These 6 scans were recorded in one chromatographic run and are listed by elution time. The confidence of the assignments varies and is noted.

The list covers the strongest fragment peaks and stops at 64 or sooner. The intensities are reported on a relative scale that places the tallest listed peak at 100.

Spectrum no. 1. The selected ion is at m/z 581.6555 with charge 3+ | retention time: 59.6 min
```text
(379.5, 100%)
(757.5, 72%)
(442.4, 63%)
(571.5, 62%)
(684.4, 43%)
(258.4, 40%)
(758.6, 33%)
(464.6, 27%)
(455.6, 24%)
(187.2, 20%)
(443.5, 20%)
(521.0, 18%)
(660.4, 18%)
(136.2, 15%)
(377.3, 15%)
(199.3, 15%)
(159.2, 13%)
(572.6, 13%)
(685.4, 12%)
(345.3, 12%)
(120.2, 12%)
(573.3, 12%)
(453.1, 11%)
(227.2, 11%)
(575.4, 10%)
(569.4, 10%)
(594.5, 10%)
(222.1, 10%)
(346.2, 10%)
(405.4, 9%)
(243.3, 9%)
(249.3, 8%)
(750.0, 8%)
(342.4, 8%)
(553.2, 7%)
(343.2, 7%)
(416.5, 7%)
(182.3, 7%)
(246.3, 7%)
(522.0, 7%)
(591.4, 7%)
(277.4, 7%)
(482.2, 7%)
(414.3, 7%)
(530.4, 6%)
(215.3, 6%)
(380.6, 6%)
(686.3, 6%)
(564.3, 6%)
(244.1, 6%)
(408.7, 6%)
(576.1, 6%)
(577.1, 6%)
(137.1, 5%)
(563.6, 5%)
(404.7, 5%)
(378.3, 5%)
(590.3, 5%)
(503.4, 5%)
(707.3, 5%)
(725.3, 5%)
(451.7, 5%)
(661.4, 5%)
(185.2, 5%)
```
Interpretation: IC(cam)VLDVDLQGVRNIK as its M+1 isotope
Confidence: 25%
Next best: IHYLDTTTLIEPVAR as its M+1 isotope (15%)
Observed mass: 1741.945 Da (M+1 peak)
Peak assignments (top candidate): y2-17 (243.3), a3 (345.3), y8^2 or b8^2 (464.6), y4 (530.4), y10^2 (571.5), a5 (573.3), p-18^3 (575.4)

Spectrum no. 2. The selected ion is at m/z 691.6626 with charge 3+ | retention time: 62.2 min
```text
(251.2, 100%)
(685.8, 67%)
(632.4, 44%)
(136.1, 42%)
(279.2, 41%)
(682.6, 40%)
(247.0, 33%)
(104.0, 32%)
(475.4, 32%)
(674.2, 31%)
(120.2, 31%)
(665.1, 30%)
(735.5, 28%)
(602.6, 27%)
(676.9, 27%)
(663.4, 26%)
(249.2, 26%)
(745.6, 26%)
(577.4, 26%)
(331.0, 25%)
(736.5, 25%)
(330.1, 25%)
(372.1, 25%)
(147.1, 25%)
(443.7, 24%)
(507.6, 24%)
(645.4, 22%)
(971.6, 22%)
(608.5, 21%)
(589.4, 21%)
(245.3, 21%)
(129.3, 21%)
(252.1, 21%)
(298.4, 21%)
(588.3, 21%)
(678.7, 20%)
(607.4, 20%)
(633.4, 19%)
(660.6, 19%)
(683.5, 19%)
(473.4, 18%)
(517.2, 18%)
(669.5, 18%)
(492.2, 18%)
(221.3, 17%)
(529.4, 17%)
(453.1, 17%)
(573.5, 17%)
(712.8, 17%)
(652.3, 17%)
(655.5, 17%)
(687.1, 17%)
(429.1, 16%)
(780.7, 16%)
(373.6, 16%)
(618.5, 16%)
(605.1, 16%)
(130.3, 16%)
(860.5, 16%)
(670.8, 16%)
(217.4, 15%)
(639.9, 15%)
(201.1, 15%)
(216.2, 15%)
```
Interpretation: MFAYHTLGYEDLDELQK
Confidence: 99%
Mass error: +4.8 ppm | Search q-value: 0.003 | Observed mass: 2071.966 Da
Peak assignments: immonium M (104.0), immonium F (120.2), immonium Y (136.1), y1 (147.1), a2 (251.2), b2 (279.2), y4 (517.2), b10^2 (607.4), y5 (632.4), y5 13C (633.4), b11^2 (665.1), p-18^3 (685.8), y6 (745.6), y7 (860.5), y16^2 (971.6)

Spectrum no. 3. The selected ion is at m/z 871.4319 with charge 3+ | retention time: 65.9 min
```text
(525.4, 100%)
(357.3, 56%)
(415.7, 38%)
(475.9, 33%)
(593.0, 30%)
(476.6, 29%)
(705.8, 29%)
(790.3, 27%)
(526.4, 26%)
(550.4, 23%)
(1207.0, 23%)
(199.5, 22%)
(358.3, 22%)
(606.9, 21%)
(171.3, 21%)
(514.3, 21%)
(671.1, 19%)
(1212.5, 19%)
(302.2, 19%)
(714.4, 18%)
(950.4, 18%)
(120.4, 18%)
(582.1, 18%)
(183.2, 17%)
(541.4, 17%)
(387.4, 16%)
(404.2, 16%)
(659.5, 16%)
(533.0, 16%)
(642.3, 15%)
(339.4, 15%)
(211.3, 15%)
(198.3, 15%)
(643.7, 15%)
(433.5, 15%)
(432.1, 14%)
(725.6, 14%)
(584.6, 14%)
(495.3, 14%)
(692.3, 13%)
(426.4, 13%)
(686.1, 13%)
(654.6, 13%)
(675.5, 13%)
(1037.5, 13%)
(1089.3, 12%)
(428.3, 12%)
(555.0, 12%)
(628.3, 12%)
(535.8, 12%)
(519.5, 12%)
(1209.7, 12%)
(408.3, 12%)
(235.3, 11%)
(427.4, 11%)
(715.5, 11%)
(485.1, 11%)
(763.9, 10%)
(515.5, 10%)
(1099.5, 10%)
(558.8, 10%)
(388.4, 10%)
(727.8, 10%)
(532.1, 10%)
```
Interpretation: MTEQHYPDPIQSFSPQSIPAPLK as its M+1 isotope
Confidence: 85%
Protein: Phosphoribosylformylglycinamidine synthase (Pfas, Q5SUR0) | Observed mass: 2611.274 Da (M+1 peak)
Peak assignments: y3 (357.3), y4 (428.3), y9^2 (475.9), y10^2 (519.5), y5 (525.4), y5 13C (526.4), b9^2 (550.4), y11^2 (593.0), b10^2 (606.9), b11^2 (671.1), b12^2 (714.4), y7 (725.6), b6 (790.3), y9 (950.4), y10 (1037.5), b9 (1099.5), b10 (1212.5)

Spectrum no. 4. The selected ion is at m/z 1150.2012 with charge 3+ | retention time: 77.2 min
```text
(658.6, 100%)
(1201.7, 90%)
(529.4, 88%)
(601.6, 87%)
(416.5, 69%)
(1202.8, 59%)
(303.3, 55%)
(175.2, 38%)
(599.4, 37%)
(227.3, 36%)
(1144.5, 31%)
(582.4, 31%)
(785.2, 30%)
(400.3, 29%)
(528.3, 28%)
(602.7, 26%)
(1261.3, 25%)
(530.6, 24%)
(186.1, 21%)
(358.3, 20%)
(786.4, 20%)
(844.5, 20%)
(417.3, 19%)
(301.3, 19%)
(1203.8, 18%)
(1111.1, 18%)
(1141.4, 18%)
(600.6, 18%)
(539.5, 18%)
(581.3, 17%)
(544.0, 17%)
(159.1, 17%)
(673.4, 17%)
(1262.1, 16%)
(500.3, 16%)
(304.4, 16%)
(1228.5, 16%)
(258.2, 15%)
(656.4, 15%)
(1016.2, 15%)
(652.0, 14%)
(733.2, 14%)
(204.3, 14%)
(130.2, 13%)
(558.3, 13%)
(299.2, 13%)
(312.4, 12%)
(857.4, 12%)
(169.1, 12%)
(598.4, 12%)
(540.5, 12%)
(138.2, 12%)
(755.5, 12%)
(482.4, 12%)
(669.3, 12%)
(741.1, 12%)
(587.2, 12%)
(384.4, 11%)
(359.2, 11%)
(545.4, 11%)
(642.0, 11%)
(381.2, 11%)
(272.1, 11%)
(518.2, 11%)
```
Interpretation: VAQTQAGEAAGGWTGQESLSDSDPEMWELLQR as its M+1 isotope
Confidence: 90%
Protein: Serine hydroxymethyltransferase, mitochondrial (Shmt2, Q9CZN7) | Observed mass: 3447.582 Da (M+1 peak)
Peak assignments: immonium W (159.1), y1 (175.2), b3 (299.2), y2 (303.3), b4 (400.3), y3 (416.5), y3 13C (417.3), a5 (500.3), b5 (528.3), y4 (529.4), y4 13C (530.6), b6-18 (581.3), b6-17 (582.4), b6 (599.4), y9^2 (601.6), b7 (656.4), y5 (658.6), y6 (844.5), y19^2 (1111.1), y9 (1201.7), y9 13C (1202.8), y22^2 (1261.3)

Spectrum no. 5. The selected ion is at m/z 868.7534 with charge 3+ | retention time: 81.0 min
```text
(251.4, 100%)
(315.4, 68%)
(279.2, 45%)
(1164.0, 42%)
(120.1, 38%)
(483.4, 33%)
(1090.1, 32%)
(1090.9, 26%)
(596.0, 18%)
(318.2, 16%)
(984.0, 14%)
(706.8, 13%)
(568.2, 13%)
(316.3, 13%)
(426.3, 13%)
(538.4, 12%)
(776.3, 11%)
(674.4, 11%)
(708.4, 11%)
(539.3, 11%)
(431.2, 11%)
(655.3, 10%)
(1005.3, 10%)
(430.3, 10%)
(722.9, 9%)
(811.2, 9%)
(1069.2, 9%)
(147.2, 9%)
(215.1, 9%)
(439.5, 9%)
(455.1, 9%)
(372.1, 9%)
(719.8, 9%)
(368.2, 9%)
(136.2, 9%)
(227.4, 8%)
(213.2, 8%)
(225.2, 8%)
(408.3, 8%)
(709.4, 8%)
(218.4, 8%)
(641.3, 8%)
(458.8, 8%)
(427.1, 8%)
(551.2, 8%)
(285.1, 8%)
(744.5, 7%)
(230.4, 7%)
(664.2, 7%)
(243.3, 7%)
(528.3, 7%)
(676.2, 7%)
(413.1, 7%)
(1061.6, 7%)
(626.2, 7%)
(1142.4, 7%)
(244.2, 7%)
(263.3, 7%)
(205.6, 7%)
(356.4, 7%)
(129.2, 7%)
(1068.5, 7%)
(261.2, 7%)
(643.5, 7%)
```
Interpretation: DYFGLLFQDHPEQK(carb)NWLDPAK
Confidence: 75%
Observed mass: 2603.238 Da
Peak assignments: immonium F (120.1), y1-18 (129.2), immonium Y (136.2), y1 (147.2), y2 (218.4), a2 (251.4), b2-18 (261.2), b2 (279.2), y3 (315.4), b3-18 (408.3), b3 (426.3), y4 (430.3), b4 (483.4), y17^3 (708.4), b12-18^2 (722.9), y12-18^2 (744.5), y19^3 (776.3), y13^2 (811.2), y16^2 (1005.3), y17^2 (1061.6), y18^2 (1090.1), y19^2 (1164.0)

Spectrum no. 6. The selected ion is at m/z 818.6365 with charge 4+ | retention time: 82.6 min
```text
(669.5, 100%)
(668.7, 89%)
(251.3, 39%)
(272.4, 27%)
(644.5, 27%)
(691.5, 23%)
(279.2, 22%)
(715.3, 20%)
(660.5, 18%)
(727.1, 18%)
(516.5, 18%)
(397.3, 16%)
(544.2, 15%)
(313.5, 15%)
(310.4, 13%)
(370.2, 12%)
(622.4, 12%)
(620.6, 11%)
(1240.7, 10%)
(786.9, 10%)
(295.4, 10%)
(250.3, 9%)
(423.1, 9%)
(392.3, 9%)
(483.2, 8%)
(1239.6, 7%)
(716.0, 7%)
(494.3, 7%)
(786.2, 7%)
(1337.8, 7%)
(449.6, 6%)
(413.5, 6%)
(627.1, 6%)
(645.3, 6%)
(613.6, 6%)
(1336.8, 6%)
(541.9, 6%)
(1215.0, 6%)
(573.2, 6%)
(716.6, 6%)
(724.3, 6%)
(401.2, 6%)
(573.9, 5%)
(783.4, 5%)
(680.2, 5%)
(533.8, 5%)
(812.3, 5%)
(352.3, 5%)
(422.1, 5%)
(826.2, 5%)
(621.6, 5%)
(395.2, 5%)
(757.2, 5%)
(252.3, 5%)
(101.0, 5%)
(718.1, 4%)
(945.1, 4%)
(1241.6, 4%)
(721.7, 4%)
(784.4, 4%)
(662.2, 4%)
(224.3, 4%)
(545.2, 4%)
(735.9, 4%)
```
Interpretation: DYLGDFIEHYAQLGPSQPPDLAQAQDEPR as its M+1 isotope
Confidence: 35%
Next best: DYLGDFIEHYAQ(deam)LGPSQPPDLAQAQDEPR (25%); DYLGDFIEHYAQLGPSQ(deam)PPDLAQAQDEPR (15%)
Observed mass: 3270.517 Da (M+1 peak)
Peak assignments (top candidate): a2 (251.3), y2 (272.4), b2 (279.2), b3 (392.3), y3 (401.2), y4 (516.5), y11^2 (620.6), y5 (644.5), y5 13C (645.3), y12^2 (668.7), y6 (715.3), b12^2 (727.1), b14^2 (812.3), b22^2 (1215.0), y11 (1239.6), y12 (1336.8)

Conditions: Species in the dataset: Homo sapiens and Mus musculus. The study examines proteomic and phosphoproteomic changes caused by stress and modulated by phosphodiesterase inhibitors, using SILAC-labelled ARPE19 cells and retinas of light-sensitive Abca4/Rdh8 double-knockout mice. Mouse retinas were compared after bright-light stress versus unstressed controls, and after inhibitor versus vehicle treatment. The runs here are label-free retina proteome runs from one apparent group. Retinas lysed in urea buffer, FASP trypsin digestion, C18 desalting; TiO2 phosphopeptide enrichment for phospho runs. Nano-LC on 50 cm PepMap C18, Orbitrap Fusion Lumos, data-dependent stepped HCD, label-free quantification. Protein cleavage by trypsin. MS instrument: Orbitrap Fusion Lumos | fragmentation: HCD. MS2 resolution: low (0.5 m/z tolerance).